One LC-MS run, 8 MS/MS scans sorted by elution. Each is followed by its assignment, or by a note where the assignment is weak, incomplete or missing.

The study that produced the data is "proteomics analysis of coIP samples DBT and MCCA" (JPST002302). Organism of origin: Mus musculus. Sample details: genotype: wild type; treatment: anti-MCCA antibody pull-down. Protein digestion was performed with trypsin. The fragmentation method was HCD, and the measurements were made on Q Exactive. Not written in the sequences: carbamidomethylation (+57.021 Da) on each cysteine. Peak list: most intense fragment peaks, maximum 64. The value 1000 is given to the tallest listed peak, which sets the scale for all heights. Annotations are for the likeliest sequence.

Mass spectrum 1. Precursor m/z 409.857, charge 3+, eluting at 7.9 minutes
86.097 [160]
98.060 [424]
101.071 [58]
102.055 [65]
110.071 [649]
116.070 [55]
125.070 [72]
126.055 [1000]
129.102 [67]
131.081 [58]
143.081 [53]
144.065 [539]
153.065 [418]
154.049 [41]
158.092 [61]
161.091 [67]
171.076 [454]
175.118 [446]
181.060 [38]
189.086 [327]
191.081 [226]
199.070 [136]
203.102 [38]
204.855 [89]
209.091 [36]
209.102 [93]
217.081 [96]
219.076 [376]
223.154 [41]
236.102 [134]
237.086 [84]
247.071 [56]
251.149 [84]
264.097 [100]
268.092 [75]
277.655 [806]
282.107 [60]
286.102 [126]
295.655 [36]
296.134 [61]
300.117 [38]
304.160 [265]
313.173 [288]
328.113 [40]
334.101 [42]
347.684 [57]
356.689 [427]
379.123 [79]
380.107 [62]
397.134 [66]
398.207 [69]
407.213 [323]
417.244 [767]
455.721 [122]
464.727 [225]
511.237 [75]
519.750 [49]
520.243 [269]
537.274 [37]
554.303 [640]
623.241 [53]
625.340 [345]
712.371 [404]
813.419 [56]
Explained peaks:
86.097  imm. L/I
101.071  imm. Q
102.055  imm. E
110.071  imm. H
144.065  a1
158.092  y1-NH3
161.091  TS-CO internal
171.076  TS-H2O internal
175.118  y1
189.086  TS internal
199.070  DT-H2O internal
209.102  AH internal
217.081  DT internal
223.154  HL-CO internal
251.149  HL internal
277.655  y4²⁺
282.107  b2-H2O
296.134  SAH internal
300.117  b2
304.160  y2
313.173  y5²⁺
347.684  y6-H2O²⁺
356.689  y6²⁺
397.134  b3-H2O
398.207  y7-H2O²⁺
407.213  y7²⁺
417.244  y3
455.721  y8-H2O²⁺
464.727  y8²⁺
519.750  y9-H2O²⁺
520.243  y9-NH3²⁺
537.274  y4-NH3
554.303  y4
625.340  y5
712.371  y6
813.419  y7
Interpretation: (+42.01)-EQDTSAHLER
Confidence in the match: 80%
Neutral mass: 1226.549 Da

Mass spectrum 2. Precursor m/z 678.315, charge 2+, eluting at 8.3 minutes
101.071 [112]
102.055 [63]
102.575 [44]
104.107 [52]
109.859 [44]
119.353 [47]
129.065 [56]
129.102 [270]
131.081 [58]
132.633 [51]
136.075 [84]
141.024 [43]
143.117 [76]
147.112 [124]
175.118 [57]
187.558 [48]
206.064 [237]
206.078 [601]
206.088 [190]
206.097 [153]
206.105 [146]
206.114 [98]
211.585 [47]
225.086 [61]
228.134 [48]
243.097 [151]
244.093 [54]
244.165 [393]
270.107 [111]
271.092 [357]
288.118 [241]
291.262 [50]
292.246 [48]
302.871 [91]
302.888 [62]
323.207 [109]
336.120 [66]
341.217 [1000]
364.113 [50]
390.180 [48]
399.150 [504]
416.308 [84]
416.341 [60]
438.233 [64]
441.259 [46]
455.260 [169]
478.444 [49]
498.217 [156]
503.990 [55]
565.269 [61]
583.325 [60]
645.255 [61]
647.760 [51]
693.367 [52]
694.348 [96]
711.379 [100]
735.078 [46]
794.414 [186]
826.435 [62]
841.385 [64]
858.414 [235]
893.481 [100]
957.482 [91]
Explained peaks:
101.071  imm. Q
102.055  imm. E
129.102  y1-H2O
147.112  y1
228.134  QV internal
243.097  a2
244.093  DQ internal
244.165  y2
271.092  b2
323.207  y3-H2O
341.217  y3
399.150  b3
438.233  y4-NH3
455.260  y4
498.217  b4
583.325  y5
645.255  b5
694.348  y6-NH3
711.379  y6
794.414  y7-CH4SO
841.385  y7-NH3
858.414  y7
893.481  y8-CH4SO
957.482  y8
Interpretation: (+26.02)-EDQVM(+15.99)QQNPPK
Confidence in the match: 90%
Neutral mass: 1354.615 Da

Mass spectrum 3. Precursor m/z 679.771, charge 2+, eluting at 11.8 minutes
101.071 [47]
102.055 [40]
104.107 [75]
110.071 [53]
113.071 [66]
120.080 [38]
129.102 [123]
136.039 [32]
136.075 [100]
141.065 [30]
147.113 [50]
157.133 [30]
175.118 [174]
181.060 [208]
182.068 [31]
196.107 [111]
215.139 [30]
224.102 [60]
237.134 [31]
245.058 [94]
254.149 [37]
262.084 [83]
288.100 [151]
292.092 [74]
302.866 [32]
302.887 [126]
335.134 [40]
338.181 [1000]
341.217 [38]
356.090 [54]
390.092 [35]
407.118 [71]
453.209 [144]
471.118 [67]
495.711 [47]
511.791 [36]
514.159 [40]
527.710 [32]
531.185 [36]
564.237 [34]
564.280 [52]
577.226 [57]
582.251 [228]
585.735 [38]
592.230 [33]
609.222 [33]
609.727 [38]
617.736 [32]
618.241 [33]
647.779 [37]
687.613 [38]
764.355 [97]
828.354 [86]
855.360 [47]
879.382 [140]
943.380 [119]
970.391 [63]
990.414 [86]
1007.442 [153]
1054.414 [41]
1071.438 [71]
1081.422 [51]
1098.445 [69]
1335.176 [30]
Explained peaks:
101.071  imm. Q
102.055  imm. E
136.075  imm. Y
175.118  y1
288.100  b2
338.181  y2
453.209  y3
514.159  b4-NH3
527.710  y8-NH3²⁺
531.185  b4
564.237  y4-H2O
582.251  y4
764.355  y6-CH4SO
828.354  y6
879.382  y7-CH4SO
943.380  y7
1007.442  y8-CH4SO
1054.414  y8-NH3
1071.438  y8
Interpretation: (+42.01)-NMQDM(+15.99)VEDYR
Confidence in the match: 85%
Taxon: Homo sapiens
Neutral mass: 1357.527 Da

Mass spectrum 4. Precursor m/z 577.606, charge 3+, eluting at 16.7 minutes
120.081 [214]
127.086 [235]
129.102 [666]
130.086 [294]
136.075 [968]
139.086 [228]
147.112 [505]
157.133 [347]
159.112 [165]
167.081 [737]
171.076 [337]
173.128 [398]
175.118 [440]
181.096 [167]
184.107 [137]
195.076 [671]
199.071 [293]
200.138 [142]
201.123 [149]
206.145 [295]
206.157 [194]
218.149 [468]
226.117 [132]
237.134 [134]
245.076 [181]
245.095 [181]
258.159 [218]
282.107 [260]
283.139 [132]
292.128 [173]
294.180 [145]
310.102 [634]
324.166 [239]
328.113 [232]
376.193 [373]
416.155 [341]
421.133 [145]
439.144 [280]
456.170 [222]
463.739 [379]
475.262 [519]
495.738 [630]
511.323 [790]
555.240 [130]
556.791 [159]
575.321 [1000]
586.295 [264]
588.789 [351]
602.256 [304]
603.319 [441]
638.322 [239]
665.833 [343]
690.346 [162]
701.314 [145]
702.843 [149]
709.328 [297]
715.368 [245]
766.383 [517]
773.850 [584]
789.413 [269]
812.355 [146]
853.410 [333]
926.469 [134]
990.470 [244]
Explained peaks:
127.086  a1
129.102  y1-H2O
130.086  y1-NH3
136.075  imm. Y
147.112  y1
184.107  a2
195.076  b2-NH3
200.138  y2-H2O
201.123  y2-NH3
218.149  y2
310.102  b3-NH3
324.166  SVH internal
416.155  HYD internal
439.144  b4-NH3
456.170  b4
463.739  y8-CH4SO²⁺
495.738  y8²⁺
511.323  y5-CH4SO
555.240  b5
556.791  y10-CH4SO²⁺
575.321  y5
588.789  y10²⁺
638.322  y11²⁺
690.346  y6
702.843  y12²⁺
789.413  y7-CH4SO
853.410  y7
926.469  y8-CH4SO
990.470  y8
Interpretation: (+26.02)-QGDEVSVHYDPM(+15.99)IAK
Confidence in the match: 50%
Next best: (+26.02)-QGDEVSVHYDP(+15.99)MIAK (10%)
Neutral mass: 1729.796 Da

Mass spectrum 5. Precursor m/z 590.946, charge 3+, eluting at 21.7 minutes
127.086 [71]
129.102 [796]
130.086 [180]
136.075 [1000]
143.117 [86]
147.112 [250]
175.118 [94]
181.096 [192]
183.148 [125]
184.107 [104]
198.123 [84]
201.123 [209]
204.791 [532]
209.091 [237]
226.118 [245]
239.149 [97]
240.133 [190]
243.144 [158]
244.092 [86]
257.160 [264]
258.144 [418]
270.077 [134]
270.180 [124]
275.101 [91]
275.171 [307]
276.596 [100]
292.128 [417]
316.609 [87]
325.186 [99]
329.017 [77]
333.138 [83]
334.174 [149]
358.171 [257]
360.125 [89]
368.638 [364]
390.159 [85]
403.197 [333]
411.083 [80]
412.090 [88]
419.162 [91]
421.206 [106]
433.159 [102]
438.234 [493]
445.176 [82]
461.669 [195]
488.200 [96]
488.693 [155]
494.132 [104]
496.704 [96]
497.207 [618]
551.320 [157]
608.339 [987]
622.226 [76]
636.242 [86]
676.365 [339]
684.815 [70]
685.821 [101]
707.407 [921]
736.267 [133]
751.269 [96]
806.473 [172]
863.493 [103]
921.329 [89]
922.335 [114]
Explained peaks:
129.102  y1-H2O
130.086  y1-NH3
136.075  imm. Y
147.112  y1
226.118  b2-NH3
243.144  b2
257.160  y2-H2O
258.144  y2-NH3
270.180  VGL internal
275.171  y2
325.186  PLN internal
334.174  GLY internal
411.083  b3
421.206  y3-NH3
438.234  y3
551.320  y4
608.339  y5
707.407  y6
806.473  y7
Interpretation: NKDPLNETVVGLYQK with an iron(III) ion in place of three protons (+52.911 Da); the site is not settled
Confidence in the match: 90%
Neutral mass: 1769.816 Da

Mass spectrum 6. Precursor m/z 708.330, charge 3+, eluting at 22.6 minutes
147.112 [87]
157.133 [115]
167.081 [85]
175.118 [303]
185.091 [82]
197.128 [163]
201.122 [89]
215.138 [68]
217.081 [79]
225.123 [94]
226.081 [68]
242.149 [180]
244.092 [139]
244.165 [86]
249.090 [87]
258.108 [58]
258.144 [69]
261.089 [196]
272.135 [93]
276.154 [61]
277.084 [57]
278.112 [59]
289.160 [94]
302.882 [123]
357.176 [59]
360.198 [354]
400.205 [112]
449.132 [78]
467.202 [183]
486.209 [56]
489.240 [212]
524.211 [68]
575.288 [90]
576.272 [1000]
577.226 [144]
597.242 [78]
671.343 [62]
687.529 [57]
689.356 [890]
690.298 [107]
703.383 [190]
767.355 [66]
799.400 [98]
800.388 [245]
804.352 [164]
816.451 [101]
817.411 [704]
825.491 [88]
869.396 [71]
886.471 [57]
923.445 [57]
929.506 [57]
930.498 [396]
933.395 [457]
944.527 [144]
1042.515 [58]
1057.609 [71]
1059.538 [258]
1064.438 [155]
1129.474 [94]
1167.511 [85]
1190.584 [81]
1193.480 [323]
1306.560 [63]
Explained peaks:
175.118  y1
201.122  LS internal
217.081  SQ(+0.98) internal
226.081  NE-H2O internal
242.149  IQ internal
244.092  NE internal
249.090  M(+15.99)E-CO internal
261.089  EM internal
272.135  y2-NH3
277.084  M(+15.99)E internal
289.160  y2
357.176  LNE internal
360.198  y3
400.205  y7-H2O²⁺
449.132  M(+15.99)EGD internal
467.202  b8²⁺
489.240  y4
524.211  b9-NH3²⁺
576.272  y5
577.226  b5
597.242  b10²⁺
671.343  y6-H2O
689.356  y6
799.400  y7-H2O
800.388  y7-NH3
804.352  b7
817.411  y7
869.396  b8-CH4SO
930.498  y8
933.395  b8
1042.515  y9-NH3
1059.538  y9
1064.438  b9
1129.474  b10-CH4SO
1190.584  y10
1193.480  b10
1306.560  b11
Interpretation: KM(+15.99)EGDLNEMEIQLSQ(+0.98)ANR
Confidence in the match: 99%
Neutral mass: 2121.968 Da

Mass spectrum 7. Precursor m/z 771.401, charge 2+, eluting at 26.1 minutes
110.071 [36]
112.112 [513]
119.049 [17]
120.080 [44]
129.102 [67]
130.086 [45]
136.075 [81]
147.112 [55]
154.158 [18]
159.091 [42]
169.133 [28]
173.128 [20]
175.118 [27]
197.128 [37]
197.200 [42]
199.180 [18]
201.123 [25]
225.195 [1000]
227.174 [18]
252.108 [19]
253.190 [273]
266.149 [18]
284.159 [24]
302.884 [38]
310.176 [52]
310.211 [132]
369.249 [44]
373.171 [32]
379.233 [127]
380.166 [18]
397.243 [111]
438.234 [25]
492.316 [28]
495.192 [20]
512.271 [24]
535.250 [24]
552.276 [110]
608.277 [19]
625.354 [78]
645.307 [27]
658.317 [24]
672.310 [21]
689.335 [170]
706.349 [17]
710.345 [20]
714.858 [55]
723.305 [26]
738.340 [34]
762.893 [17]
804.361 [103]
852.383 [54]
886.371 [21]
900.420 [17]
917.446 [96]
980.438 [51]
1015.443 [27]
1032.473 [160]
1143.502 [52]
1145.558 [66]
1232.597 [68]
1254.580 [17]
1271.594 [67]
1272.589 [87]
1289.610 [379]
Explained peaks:
110.071  imm. H
112.112  a1
129.102  y1-H2O
130.086  y1-NH3
136.075  imm. Y
147.112  y1
173.128  SL-CO internal
201.123  SL internal
225.195  a2
252.108  HN internal
253.190  b2
310.176  y2
310.211  b3
369.249  a4
373.171  GSLD internal
379.233  b4-H2O
380.166  HNQ internal
397.243  b4
438.234  y3
492.316  b5-H2O
495.192  DHNQ internal
535.250  y4-NH3
552.276  y4
625.354  b6
645.307  y11²⁺
672.310  y5-NH3
689.335  y5
762.893  parent-NH3²⁺
804.361  y6
900.420  y7-NH3
917.446  y7
1015.443  y8-NH3
1032.473  y8
1145.558  y9
1232.597  y10
1271.594  y11-H2O
1272.589  y11-NH3
1289.610  y11
Interpretation: (+26.02)-LLGSLDIDHNQYK
Confidence in the match: 45%
Neutral mass: 1540.787 Da

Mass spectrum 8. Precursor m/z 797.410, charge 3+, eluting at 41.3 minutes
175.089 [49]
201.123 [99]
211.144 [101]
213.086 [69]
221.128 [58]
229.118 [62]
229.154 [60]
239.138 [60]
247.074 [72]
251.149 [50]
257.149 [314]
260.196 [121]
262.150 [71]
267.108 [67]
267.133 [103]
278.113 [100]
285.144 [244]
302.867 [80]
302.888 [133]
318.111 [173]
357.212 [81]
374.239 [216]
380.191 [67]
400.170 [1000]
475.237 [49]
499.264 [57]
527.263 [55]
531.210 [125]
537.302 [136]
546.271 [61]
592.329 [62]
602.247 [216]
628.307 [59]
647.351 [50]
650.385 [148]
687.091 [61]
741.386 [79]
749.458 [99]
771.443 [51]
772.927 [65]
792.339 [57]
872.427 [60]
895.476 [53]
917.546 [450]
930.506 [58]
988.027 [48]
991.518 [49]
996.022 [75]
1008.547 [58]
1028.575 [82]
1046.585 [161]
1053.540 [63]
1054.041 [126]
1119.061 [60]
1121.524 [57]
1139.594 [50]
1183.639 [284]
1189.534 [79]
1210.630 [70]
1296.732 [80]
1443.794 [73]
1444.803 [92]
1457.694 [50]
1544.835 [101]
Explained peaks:
247.074  DM internal
251.149  LH internal
257.149  a2
260.196  y2
267.108  HE internal
267.133  b2-H2O
278.113  YN internal
285.144  b2
318.111  DMA internal
357.212  y3-NH3
374.239  y3
380.191  LHE internal
400.170  b3
499.264  TFLH internal
527.263  FLHE internal
531.210  b4
537.302  y4
592.329  y10²⁺
602.247  b5
650.385  y5
749.458  y6
772.927  y13²⁺
917.546  y8
930.506  y16²⁺
996.022  y17²⁺
1028.575  y9-H2O
1046.585  y9
1053.540  y18²⁺
1054.041  y18²⁺ 13C
1183.639  y10
1296.732  y11
1443.794  y12
1444.803  y12 13C
1544.835  y13
Interpretation: (+42.01)-IEDMAMLTFLHEPAVLYNLK
Confidence in the match: 90%
Neutral mass: 2389.208 Da